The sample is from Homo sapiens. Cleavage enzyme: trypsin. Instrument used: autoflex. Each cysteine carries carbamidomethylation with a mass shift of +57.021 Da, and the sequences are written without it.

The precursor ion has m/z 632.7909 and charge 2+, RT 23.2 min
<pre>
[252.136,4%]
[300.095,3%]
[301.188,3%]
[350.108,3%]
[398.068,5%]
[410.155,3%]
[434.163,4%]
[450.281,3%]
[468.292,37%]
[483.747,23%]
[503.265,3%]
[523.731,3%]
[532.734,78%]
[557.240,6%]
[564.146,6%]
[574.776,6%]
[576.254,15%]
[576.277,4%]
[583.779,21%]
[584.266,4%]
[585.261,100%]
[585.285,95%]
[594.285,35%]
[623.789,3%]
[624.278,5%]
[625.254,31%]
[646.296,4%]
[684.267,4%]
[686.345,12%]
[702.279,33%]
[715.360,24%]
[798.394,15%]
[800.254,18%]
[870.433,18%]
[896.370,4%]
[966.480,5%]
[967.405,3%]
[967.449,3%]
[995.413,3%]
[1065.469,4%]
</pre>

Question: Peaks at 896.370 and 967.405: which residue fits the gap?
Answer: The match is alanine (A): gap 71.035, residue mass 71.037.

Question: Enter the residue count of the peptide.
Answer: Residues: 12.

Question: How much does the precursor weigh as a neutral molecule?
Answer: M = (m/z − 1.00728) × 2 = 1263.567 Da.

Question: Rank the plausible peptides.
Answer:
1. LSPAT[Phospho]PTSEGPK (high)

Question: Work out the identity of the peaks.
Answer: {"y10++": 532.734, "y7": 715.360, "y10-H3PO4++": 483.747, "y11++": 576.254, "y8-H3PO4": 798.394, "y10-H3PO4": 966.480, "p-NH3++": 624.278, "y8": 896.370, "y10-H2O++": 523.731, "p-H2O++": 623.789, "y3": 301.188, "internal PAT[Phospho]": 350.108, "y9": 967.405}

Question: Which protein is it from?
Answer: Zinc finger protein 687 (ZNF687, Q8N1G0), residues 373 to 384.

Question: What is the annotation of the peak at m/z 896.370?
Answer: Ion y8 is the peak at m/z 896.370: the last 8 residues (TPTSEGPK), charge 1+.